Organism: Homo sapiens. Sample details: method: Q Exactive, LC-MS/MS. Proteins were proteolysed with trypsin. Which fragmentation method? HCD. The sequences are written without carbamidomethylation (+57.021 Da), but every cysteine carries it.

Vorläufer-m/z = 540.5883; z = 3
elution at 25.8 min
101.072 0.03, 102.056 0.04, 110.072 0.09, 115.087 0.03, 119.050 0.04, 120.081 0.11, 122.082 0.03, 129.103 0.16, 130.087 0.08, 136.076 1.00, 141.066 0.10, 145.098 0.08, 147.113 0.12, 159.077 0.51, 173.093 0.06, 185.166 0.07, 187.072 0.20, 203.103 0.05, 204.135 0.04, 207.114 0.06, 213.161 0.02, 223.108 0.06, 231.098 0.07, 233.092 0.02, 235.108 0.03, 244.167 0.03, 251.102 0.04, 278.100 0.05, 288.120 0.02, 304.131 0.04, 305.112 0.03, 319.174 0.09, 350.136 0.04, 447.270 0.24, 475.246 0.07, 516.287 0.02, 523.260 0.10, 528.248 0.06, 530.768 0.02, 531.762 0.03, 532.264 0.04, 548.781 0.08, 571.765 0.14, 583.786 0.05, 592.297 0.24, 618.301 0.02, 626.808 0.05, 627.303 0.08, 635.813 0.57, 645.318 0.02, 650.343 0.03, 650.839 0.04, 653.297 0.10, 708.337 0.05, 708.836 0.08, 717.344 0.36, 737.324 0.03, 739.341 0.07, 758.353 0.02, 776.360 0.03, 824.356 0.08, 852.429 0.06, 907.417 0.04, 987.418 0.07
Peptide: DAYSSFGSRSDSRGK
Probability correct: 99%
Molecular formula: C66H102N22O26 | Monoisotopic mass: 1618.7336 Da | Share of listed intensity explained: 69% | Protein's organism: Homo sapiens | Order not shown by the fragments: D1-A2, G7-D11, S12-R13
Explained peaks:
imm(Y) 136.076
y12^2 635.813
a2 159.077
y13^2 717.344
y11^2 592.297
y4 447.270
b2 187.072
y1-18 129.103
y1 147.113
imm(F) 120.081
y10^2 548.781
y1-17 130.087
y13-17^2 708.836
y12-17^2 627.303
y9^2 475.246
int YS-28 223.108
int AY-28 207.114
y13-18^2 708.337
y12-18^2 626.808
y11-17^2 583.786
int YS 251.102
y2 204.135
b3 350.136
b14^2 737.324
int AY 235.108
int YS-18 233.092